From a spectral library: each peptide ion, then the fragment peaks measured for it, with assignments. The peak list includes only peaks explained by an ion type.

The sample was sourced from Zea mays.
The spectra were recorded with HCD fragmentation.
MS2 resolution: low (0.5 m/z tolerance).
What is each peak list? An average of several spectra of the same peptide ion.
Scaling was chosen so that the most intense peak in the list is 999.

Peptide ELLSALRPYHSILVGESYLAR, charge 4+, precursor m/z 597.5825
(1007.7 194) (y9 or y18-18^2+)
(894.6 331) (y8)
(796.5 381) (y7 M+1)
(795.5 690) (y7)
(673.2 601) (y12^2+)
(634.7 201) (b11^2+)
(625.6 999) (y16^3+ or b11-18^2+)
(609.5 631) (y5)
(593.4 197) (p-18^4+)
(561.0 257) (y10^2+)
(522.3 387) (y4)
(448.0 252) (y8^2+)
(360.3 176) (y3 M+1)
(359.3 760) (y3)
(246.2 329) (y2)
(215.1 352) (a2)
(175.1 300) (y1)
(136.0 618) (imm(Y))
How sure: 99%

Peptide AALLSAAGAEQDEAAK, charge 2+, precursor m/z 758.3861
(1148.6 608) (y12 M+1)
(1147.6 873) (y12)
(1061.6 289) (y11 M+1)
(1060.6 457) (y11)
(990.6 480) (y10 M+1)
(989.5 786) (y10)
(919.5 531) (y9 M+1)
(918.5 999) (y9)
(862.5 155) (y8 M+1)
(861.5 233) (y8)
(791.5 146) (y7 M+1)
(790.5 220) (y7)
(772.4 181) (y7-18)
(661.4 183) (y6)
(644.4 154) (y6-17)
(533.3 160) (y5)
(418.3 204) (y4)
(369.3 160) (b4)
(289.2 170) (y3)
(256.2 898) (b3)
(201.2 150) (y2-17)
(147.1 179) (y1)
(143.1 144) (b2)
How sure: 99%

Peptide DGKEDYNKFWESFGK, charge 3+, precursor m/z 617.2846
(901.4 155) (y7 M+1)
(900.4 251) (y7)
(775.4 141) (y12^2+)
(754.3 187) (y6 M+1)
(753.3 417) (y6)
(680.3 144) (a6)
(579.1 121) (y14^3+)
(568.2 101) (y5 M+1)
(567.2 213) (y5)
(549.3 144) (b9^2+ or y5-18)
(545.2 142) (b5)
(438.2 274) (y4)
(430.2 102) (b4)
(351.2 252) (y3)
(334.1 100) (y3-17)
(283.1 123) (b3-18)
(204.2 291) (y2)
(186.1 221) (y2-18)
(159.1 211) (imm(W))
(147.2 158) (y1)
(136.1 232) (imm(Y))
(129.2 999) (y1-18)
(120.2 346) (imm(F))
How sure: 99%

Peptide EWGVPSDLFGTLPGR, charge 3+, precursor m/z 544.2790
(884.5 88) (b8)
(860.6 49) (y8)
(771.5 52) (b7)
(748.5 76) (y7 M+1)
(747.5 364) (y7)
(700.5 62) (b13^2+)
(601.4 144) (y6 M+1)
(600.4 999) (y6)
(582.4 167) (y6-18)
(571.5 73) (y11-18^2+)
(472.3 105) (b4)
(454.2 92) (b4-18)
(442.3 160) (y4)
(373.2 129) (b3)
(355.2 126) (b3-18)
(329.2 430) (y3)
(316.2 59) (b2)
(312.2 218) (y3-17)
(298.2 138) (b2-18)
(288.1 90) (a2)
(187.2 49) (b3^2+)
(175.1 165) (y1)
(157.1 98) (y1-18)
How sure: 99%